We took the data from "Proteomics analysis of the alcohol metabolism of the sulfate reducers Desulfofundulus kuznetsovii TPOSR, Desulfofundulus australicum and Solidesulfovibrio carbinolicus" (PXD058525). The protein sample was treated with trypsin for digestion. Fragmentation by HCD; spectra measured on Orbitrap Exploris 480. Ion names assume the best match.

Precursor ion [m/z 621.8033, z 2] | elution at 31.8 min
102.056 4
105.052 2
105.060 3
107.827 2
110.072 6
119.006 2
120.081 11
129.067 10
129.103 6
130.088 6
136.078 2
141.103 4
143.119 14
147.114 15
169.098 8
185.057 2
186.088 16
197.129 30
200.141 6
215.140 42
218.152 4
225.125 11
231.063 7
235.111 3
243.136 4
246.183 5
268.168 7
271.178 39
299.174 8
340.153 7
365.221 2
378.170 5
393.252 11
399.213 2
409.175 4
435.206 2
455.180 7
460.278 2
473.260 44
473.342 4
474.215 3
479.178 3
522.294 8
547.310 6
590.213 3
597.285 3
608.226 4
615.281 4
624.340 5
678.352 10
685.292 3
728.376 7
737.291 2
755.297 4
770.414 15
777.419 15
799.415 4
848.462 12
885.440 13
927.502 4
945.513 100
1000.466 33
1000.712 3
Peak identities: a1 = 102.06, F immonium = 120.08, y1-H2O = 129.10, y1-NH3 = 130.09, y1 = 147.11, a2 = 215.14, b2-H2O = 225.13, b2 = 243.14, y2 = 246.18, b3-H2O = 340.15, int FTE = 378.17, y3 = 393.25, b4-H2O = 455.18, int DDFT = 479.18, y4 = 522.29, y6 = 770.41, y7 = 885.44, y8 = 1000.47
Ranking:
1) EIDDFTEFVK (99%)
Calculated monoisotopic mass: 1241.5816 Da; Precursor error: +8.4 ppm; Share of listed intensity explained: 33%; Bond coverage: 7 of 9; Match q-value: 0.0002; Protein: Aspartate--tRNA(Asp/Asn) ligase (aspS, A0A4P6HGZ5); Order taken from the database: E1-I2, F5-T6
Further peaks fit a co-eluting peptide: AGGIPAVMSELAK [z=2] - b2 = 129.07, b3 = 186.09, y2 = 218.15, b4 = 299.17, y4 = 460.28, y5 = 547.31, y6 = 678.35, y7 = 777.42, y8 = 848.46, y9 = 945.51